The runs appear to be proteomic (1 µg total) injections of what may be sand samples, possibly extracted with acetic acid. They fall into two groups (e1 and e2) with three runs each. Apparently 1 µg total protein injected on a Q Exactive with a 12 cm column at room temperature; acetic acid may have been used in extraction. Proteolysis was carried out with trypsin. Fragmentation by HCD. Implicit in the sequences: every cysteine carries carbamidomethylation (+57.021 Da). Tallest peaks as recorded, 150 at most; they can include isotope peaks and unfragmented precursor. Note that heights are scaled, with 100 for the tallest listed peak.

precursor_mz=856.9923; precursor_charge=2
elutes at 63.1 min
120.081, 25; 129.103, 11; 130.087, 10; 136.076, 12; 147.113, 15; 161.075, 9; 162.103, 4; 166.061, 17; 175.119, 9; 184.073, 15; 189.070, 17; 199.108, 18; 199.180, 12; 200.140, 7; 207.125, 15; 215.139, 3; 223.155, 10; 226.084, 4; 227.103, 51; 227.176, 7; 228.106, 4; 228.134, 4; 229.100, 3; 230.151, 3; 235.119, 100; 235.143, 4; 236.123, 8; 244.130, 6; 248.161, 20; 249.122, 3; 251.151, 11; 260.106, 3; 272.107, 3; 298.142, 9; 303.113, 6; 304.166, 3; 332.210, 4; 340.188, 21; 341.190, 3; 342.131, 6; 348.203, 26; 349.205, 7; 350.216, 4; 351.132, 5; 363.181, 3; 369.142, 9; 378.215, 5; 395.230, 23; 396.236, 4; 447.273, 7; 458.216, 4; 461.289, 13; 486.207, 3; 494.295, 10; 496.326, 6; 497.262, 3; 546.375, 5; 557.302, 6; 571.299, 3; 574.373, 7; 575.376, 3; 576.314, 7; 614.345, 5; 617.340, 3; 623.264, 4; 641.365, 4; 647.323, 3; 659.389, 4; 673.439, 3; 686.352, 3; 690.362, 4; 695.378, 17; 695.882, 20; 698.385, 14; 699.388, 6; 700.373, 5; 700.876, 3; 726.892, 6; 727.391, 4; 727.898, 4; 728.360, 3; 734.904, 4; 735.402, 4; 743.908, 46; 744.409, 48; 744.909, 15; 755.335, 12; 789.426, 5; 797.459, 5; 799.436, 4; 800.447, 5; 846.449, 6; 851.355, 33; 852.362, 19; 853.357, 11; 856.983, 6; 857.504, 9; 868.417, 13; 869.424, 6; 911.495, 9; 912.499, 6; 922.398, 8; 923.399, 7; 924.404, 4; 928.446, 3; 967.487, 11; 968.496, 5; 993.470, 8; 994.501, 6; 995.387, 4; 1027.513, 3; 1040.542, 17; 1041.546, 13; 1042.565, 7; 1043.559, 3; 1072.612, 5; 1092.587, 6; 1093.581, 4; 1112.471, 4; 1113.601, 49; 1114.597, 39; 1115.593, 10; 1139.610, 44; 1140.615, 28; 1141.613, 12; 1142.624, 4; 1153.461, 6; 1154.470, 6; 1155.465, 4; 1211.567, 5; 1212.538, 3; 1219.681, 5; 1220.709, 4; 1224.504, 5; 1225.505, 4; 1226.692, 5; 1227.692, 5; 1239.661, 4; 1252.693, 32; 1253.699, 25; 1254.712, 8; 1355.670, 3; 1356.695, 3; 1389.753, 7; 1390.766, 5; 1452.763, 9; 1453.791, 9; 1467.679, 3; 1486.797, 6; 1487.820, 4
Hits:
1. LLPHIVENVGFVFTK 0.99
Explained intensity: 42%
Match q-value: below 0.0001
Order not shown by the fragments: none
Fragment matches: 147.11 -> y1; 248.16 -> y2; 395.23 -> y3; 494.30 -> y4; 641.37 -> y5; 698.39 -> y6; 797.46 -> y7; 911.50 -> y8; 1040.54 -> y9; 1139.61 -> y10; 1252.69 -> y11; 1389.75 -> y12; 695.38 -> y12++; 1486.80 -> y13; 743.91 -> y13++; 800.45 -> y14++; 227.18 -> b2; 461.29 -> b4; 574.37 -> b5; 673.44 -> b6; 1072.61 -> b10; 1219.68 -> b11; 129.10 -> y1-H2O; 130.09 -> y1-NH3; 230.15 -> y2-H2O; 734.90 -> y13-H2O++; 199.18 -> a2; 546.38 -> a5; 304.17 -> internal VGF; 348.20 -> internal LPH; 350.22 -> internal HIV; 447.27 -> internal PHIV; 576.31 -> internal PHIVE; 690.36 -> internal PHIVEN; 120.08 -> imm(F); 349.21 -> internal LPH isotope; 396.24 -> y3 isotope; 575.38 -> b5 isotope; 695.88 -> y12++ isotope; 699.39 -> y6 isotope; 735.40 -> y13-H2O++ isotope; 744.41 -> y13++ isotope; 744.91 -> y13++ 2nd isotope; 912.50 -> y8 isotope; 1041.55 -> y9 isotope; 1140.62 -> y10 isotope; 1141.61 -> y10 2nd isotope; 1142.62 -> y10 3rd isotope; 1253.70 -> y11 isotope; 1254.71 -> y11 2nd isotope; 1390.77 -> y12 isotope
Likely also present: GMAPELPEDLYHLVK [z=2] - 189.07 -> b2; 260.11 -> b3; 496.33 -> y4; 659.39 -> y5; 1113.60 -> y9